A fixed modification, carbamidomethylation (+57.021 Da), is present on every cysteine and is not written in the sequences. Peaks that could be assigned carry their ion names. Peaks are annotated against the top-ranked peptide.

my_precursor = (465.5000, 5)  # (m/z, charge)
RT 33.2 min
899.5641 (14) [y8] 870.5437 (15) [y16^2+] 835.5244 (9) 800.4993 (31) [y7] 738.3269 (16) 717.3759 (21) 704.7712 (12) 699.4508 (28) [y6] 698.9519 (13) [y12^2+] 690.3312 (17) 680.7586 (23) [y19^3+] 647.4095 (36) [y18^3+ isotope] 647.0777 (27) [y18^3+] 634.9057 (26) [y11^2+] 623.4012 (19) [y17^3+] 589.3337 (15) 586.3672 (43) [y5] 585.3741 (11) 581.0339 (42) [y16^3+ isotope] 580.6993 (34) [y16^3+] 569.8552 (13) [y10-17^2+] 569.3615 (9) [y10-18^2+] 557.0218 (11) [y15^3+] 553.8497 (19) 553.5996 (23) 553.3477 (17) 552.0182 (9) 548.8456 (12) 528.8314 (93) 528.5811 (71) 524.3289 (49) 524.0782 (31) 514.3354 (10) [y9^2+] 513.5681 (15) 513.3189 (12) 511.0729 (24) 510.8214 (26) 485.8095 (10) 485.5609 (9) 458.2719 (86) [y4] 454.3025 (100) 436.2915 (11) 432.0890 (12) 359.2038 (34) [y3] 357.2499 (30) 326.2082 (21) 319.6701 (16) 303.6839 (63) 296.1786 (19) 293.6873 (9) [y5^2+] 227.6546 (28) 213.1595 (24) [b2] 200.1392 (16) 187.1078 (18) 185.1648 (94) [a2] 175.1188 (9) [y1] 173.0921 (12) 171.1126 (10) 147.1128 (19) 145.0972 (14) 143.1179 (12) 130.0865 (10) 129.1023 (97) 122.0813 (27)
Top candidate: IVATAKASGKKLQKVTLKVSPR, 90%
Molecular formula: C104H191N31O28
Calculated mass: 2322.4475 Da
Mass error: +6.9 ppm
Cleavages seen: 16 of 21
From protein: Low density lipoprotein receptor adapter protein 1 (LDLRAP1, Q5SW96)
Position in protein: 74-95
Species: Homo sapiens
Stretches of unproven order: I1-V2, S8-K10, L12-Q13, S20-P21

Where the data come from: The sample was taken from Homo sapiens. Proteolysis: trypsin. Dissociation method: HCD.